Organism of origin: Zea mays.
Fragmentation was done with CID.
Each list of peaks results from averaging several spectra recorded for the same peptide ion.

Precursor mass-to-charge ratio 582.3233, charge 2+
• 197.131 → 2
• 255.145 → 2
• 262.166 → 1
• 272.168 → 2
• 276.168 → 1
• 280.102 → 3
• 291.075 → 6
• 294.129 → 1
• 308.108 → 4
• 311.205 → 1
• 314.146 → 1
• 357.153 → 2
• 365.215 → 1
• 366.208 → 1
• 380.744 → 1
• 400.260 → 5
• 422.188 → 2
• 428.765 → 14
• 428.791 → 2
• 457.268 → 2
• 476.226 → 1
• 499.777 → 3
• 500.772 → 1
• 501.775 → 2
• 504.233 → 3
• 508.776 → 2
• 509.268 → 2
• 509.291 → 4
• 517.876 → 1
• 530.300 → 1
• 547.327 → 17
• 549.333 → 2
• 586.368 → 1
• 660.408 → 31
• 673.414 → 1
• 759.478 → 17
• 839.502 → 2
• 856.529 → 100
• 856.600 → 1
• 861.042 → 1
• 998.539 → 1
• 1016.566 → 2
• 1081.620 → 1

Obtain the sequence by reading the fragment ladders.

The precursor at m/z 582.3233, charge 2+, has a neutral mass of 1162.632 Da.

Starting from water plus a proton (19.018), the y series reads from the C-terminus:
y2 272.168: +253.150 = possibly P + R (order not shown)
y3 400.260: +128.092 = K
y4 547.327: +147.067 = F
y5 660.408: +113.081 = L/I
y6 759.478: +99.070 = V
y7 856.529: +97.051 = P
y? 1016.566: +160.037 = possibly C + G (order not shown)
From the last y ion to the intact peptide (MH+): 147.07 = F

b ions read from the N-terminal end; the starting point is a proton (1.007):
b? 308.108: +307.101 = an unresolved gap
b? 504.233: +196.125 = possibly P + V (order not shown)

That gives F[160.037]PVLFK[253.150]; these steps do not settle the rest. Mass does not tell L from I, so L stands for either.

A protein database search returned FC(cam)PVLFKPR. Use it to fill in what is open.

Gap 160.037 -> C(cam) (160.031)
Gap 253.150 -> PR (253.154)
The whole peptide comes to 1162.632 Da, against 1162.632 measured.

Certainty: firm, 99%
Peak annotations: 272.168 = y2, 400.260 = y3, 547.327 = y4, 660.408 = y5, 759.478 = y6, 856.529 = y7, 428.765 = y7++, 1016.566 = y8, 508.776 = y8++, 308.108 = b2, 504.233 = b4, 255.145 = y2-NH3, 530.300 = y4-NH3, 839.502 = y7-NH3, 280.102 = a2, 476.226 = a4, 276.168 = int FK, 357.153 = int C(cam)PV, 457.268 = int PVLF, 509.268 = y8++ 13C